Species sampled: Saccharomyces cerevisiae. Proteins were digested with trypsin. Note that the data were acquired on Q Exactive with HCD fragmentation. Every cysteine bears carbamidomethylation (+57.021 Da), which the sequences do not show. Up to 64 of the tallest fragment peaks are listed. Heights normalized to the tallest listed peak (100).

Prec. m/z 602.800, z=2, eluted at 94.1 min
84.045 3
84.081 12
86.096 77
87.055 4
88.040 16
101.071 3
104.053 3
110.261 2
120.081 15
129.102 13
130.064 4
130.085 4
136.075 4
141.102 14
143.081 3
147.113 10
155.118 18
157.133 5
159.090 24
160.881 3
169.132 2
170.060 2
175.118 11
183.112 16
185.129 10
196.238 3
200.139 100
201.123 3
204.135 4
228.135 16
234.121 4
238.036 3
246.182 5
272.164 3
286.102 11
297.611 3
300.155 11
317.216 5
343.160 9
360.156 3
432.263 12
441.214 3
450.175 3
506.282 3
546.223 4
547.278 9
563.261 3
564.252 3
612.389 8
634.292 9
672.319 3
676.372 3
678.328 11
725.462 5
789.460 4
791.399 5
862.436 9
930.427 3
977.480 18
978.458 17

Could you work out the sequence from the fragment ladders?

From precursor m/z 602.800 and charge 2+, the neutral mass comes to 1203.585 Da.

y series (read from the C-terminus; start 19.018, water plus a proton):
y1 147.113: +128.095 = K
y2 246.182: +99.069 = V
y3 432.263: +186.081 = W
y4 547.278: +115.015 = D
y5 678.328: +131.050 = M
y6 791.399: +113.071 = L/I
y7 862.436: +71.037 = A
y8 977.480: +115.044 = D
How far from the last y ion to MH+? 227.11 = possibly L/I + N, or Q + V (order not shown)

b series, read from the N-terminus, beginning at a proton (1.007):
b2 228.135: +227.128 = possibly A + R, or L/I + N, or Q + V (order not shown)
b3 343.160: +115.025 = D

These steps get as far as [227.128 Da]DALMDWVK, leaving the gaps open. L is written for L/I.

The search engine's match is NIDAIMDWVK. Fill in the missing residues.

NI weighs 227.127, for the gap of 227.128.
Peptide mass: 1203.596 Da (calculated).

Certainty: probable
Peak assignments:
- 84.08: imm K-NH3
- 86.10: imm L/I
- 87.06: a1
- 88.04: imm D
- 104.05: imm M
- 129.10: y1-H2O
- 130.09: y1-NH3
- 147.11: y1
- 157.13: internal-AI-CO
- 159.09: imm W
- 185.13: internal-AI
- 200.14: a2
- 228.14: b2
- 246.18: y2
- 300.16: internal-IDA
- 343.16: b3
- 360.16: internal-IMD
- 432.26: y3
- 547.28: y4
- 678.33: y5
- 791.40: y6
- 862.44: y7
- 977.48: y8